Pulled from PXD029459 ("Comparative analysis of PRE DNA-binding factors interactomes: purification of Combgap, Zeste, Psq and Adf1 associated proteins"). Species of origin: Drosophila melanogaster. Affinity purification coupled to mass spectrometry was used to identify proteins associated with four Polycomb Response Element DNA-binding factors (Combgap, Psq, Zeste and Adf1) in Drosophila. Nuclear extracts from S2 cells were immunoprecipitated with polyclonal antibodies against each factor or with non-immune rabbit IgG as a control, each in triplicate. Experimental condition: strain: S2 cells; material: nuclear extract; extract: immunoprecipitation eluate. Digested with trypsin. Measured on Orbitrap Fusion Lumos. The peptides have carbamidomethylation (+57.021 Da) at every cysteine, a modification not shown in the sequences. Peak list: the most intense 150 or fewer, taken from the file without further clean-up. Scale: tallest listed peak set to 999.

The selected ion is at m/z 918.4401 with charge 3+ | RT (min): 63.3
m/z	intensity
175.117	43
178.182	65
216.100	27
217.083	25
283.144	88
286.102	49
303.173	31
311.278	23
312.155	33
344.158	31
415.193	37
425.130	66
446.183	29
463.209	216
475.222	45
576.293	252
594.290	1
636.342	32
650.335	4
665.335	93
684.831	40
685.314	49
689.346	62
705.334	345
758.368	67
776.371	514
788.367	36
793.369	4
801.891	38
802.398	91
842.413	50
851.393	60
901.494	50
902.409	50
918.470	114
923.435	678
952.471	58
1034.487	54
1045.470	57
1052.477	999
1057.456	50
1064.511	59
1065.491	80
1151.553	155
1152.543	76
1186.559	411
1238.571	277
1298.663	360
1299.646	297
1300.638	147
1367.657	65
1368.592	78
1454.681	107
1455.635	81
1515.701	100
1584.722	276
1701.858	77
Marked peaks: 175.117 y(1); 216.100 b(3); 217.083 SE internal; 303.173 y(2); 344.158 b(4); 415.193 b(5); 446.183 y(3)-NH3; 463.209 y(3); 576.293 y(4); 650.335 b(13)++; 665.335 b(7); 684.831 b(14)-H2O++; 705.334 y(5); 758.368 b(15)++; 776.371 y(6); 793.369 b(16)-NH3++; 801.891 b(16)++; 802.398 b(9)-NH3; 842.413 b(17)-H2O++; 923.435 y(7); 1034.487 y(8)-H2O; 1052.477 y(8); 1151.553 y(9); 1186.559 b(12); 1238.571 y(10); 1299.646 b(13); 1454.681 y(12); 1515.701 b(15); 1584.722 b(16)-H2O
Possible identities:
1) SGAQAIHPGYGFLSESVEFAELCQR [firm, 99%]
Molecular formula: C121H181N33O39S
Calculated mass: 2752.2915 Da
Mass error: +2.5 ppm
Explained intensity: 72%
Bonds covered: 16 of 24
Source protein: GM14617p (Mccc1, Q9V9T5)
Protein positions: 98-122
Protein's organism: Drosophila melanogaster
Precursor neutral mass: 2752.298 Da